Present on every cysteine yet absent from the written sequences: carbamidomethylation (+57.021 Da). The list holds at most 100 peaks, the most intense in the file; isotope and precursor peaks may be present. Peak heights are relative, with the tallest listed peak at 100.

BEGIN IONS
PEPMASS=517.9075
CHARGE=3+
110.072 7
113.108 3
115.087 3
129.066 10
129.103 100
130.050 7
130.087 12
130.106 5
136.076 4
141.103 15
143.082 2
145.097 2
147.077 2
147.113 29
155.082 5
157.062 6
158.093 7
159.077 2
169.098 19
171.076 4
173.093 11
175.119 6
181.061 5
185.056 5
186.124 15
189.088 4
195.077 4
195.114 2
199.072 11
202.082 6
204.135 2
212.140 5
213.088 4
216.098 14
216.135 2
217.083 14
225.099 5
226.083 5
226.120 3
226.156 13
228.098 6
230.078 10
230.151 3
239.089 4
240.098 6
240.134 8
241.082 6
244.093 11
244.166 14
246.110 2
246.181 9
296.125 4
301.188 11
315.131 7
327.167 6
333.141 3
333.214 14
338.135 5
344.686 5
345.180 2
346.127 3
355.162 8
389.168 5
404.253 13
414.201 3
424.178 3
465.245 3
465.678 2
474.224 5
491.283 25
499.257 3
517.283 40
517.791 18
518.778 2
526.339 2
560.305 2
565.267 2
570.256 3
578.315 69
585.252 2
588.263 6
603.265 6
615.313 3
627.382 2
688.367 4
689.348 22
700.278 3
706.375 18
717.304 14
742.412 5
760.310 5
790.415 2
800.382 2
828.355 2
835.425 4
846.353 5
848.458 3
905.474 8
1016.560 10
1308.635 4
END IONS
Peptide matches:
  NEKSEEEQSSASVK | 0.99
Modifications: none | Molecular formula: C61H102N18O29 | Calculated monoisotopic mass: 1550.7060 Da | Error: -3.4 ppm | Share of listed intensity explained: 50% | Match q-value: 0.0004 | Organism: Mus musculus | Precursor neutral mass: 1550.701 Da
Fragment assignments:
129.103	y1-H2O
130.087	y1-NH3
130.106	y1-H2O 13C
147.113	y1
216.098	a2
226.083	b2-H2O
228.098	internal SSA-H2O
244.093	b2
246.110	internal SSA
246.181	y2
333.141	internal SSAS
333.214	y3
344.686	y7-H2O 2+
345.180	y7-NH3 2+
346.127	internal SEE
355.162	b3-NH3
404.253	y4
474.224	y9-NH3 2+
491.283	y5
560.305	y6-H2O
570.256	b5-H2O
578.315	y6
588.263	b5
688.367	y7-H2O
689.348	y7-NH3
700.278	b6-NH3
706.375	y7
717.304	b6
835.425	y8
846.353	b7
1308.635	y12

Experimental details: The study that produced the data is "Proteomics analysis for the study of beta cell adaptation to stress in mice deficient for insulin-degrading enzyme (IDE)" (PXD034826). Organism(s): Mus musculus. Conditions of this sample: strain: NOD; material: pancreatic islets. Proteins were subjected to digestion with trypsin. The experiment used timsTOF as its mass spectrometer. Where isotope peaks gave a fragment's charge, it was converted to its singly charged m/z.